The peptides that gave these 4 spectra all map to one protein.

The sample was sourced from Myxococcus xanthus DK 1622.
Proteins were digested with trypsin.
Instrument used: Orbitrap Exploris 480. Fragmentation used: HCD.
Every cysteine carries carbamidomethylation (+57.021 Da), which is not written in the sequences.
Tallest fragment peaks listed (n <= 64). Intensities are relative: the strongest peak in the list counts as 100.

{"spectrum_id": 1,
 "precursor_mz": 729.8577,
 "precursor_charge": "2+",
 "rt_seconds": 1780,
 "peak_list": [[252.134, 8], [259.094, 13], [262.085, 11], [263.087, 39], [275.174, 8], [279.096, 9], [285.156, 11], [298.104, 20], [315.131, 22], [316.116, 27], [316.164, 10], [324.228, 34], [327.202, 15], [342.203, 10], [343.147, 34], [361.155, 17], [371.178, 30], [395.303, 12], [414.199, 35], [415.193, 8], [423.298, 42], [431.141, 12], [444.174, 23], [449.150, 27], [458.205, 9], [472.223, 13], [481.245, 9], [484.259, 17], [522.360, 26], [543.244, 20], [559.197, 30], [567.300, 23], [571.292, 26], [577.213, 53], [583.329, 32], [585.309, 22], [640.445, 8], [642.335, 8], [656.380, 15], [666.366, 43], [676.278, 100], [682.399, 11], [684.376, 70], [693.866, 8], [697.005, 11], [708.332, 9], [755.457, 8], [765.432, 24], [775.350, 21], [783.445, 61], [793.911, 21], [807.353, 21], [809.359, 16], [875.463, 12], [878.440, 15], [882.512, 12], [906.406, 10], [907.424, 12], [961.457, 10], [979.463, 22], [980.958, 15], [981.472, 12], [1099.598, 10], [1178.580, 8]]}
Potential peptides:
1) VTCPLLVVQGEED (confidence 99%)
Assigned peaks: int. EE at 259.094, int. TC at 262.085, y2 at 263.087, int. VQG at 285.156, int. GEE-H2O at 298.104, int. QGE at 315.131, int. GEE at 316.116, int. PLL at 324.228, int. VVQ at 327.202, b3-H2O at 343.147, b3 at 361.155, int. CPL at 371.178, int. VQGE at 414.199, int. PLLV at 423.298, y4-H2O at 431.141, int. QGEE at 444.174, y4 at 449.150, b4 at 458.205, int. TCPL at 472.223, int. CPLL at 484.259, y5-H2O at 559.197, b5 at 571.292, y5 at 577.213, a6 at 656.380, b6-H2O at 666.366, y6 at 676.278, b6 at 684.376, b7-H2O at 765.432, y7 at 775.350, b7 at 783.445, b8 at 882.512

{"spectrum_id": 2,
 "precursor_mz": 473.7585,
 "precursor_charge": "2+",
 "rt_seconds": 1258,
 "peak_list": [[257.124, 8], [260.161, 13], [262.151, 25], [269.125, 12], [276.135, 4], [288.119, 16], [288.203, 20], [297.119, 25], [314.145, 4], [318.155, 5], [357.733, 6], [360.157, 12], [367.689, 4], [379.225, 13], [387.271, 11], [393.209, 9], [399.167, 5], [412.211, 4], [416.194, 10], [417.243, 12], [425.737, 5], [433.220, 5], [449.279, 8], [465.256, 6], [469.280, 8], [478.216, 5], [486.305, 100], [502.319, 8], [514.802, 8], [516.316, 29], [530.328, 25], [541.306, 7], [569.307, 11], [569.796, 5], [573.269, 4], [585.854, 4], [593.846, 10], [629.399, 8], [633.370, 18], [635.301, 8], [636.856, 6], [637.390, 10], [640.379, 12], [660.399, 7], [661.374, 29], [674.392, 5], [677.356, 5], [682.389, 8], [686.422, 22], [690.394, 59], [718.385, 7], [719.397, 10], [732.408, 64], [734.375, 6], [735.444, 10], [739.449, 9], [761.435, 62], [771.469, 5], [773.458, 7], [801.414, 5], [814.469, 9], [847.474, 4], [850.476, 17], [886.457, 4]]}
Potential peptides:
1) ANAGFPTLR (confidence 99%)
Assigned peaks: b3 at 257.124, int. AGF at 276.135, y2 at 288.203, b4-NH3 at 297.119, b4 at 314.145, y4-NH3 at 469.280, y4 at 486.305, y5 at 633.370, y6 at 690.394, y7 at 761.435

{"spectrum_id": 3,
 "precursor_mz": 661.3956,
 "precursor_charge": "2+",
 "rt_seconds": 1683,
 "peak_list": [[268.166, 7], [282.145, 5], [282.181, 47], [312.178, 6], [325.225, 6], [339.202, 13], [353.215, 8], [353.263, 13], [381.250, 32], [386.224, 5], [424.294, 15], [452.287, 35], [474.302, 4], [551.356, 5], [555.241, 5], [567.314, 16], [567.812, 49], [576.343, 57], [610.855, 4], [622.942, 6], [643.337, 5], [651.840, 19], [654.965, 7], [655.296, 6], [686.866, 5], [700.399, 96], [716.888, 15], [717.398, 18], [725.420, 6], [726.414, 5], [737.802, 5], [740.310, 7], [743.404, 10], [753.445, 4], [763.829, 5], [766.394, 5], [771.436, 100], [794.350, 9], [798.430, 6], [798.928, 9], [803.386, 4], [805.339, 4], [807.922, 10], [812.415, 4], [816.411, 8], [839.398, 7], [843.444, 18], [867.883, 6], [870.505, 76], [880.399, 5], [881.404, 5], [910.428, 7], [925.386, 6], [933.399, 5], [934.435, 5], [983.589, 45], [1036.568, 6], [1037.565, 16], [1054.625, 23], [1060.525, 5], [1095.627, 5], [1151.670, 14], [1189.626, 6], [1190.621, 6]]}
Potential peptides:
1) VAPALVAPEVLSR (confidence 99%)
Assigned peaks: b3 at 268.166, int. PAL at 282.181, b4 at 339.202, int. PALV at 381.250, y7++ at 386.224, a5 at 424.294, b5 at 452.287, y4 at 474.302, b6 at 551.356, y11++ at 576.343, y6 at 700.399, y7 at 771.436, y8 at 870.505, y9 at 983.589, y10 at 1054.625, y11 at 1151.670

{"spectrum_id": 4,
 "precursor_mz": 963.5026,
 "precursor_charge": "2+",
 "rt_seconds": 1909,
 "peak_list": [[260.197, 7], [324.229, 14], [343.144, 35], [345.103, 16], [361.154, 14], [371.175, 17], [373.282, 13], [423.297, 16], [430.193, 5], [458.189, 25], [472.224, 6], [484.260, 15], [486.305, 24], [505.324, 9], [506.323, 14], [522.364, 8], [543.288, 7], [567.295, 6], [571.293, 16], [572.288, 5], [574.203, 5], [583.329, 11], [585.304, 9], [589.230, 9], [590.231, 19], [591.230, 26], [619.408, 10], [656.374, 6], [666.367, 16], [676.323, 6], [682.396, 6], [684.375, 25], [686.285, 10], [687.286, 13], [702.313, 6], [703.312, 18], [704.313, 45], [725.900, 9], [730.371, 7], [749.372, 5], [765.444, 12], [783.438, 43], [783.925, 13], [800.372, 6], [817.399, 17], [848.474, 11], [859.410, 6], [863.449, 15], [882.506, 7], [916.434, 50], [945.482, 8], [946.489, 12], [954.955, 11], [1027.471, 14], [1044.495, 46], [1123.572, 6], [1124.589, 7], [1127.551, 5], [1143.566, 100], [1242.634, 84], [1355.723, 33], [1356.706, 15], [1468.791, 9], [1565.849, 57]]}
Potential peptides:
1) VTCPLLVVQGEEDTRLP (confidence 99%)
Assigned peaks: int. PLL at 324.229, b3-H2O at 343.144, b3 at 361.154, int. CPL at 371.175, int. PLLV at 423.297, int. TCPL at 472.224, int. CPLL at 484.260, y4 at 486.305, int. PLLVV at 522.364, b5 at 571.293, y10++ at 572.288, y5-H2O at 583.329, b6-H2O at 666.367, b6 at 684.375, y13-H2O++ at 725.900, y6 at 730.371, b7-H2O at 765.444, b7 at 783.438, y7 at 859.410, y15++ at 863.449, b8 at 882.506, y8 at 916.434, y9-NH3 at 1027.471, y9 at 1044.495, y10 at 1143.566, y11 at 1242.634, y12 at 1355.723, y13 at 1468.791, y14 at 1565.849

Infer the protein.
Serine aminopeptidase S33 domain-containing protein (MXAN_3284, Q1D790).

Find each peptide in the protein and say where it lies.
ANAGFPTLR (60-68), VAPALVAPEVLSR (135-147), VTCPLLVVQGEED (148-160), VTCPLLVVQGEEDTRLP (148-164).

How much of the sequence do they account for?
Covered residues: 39/210 (19%).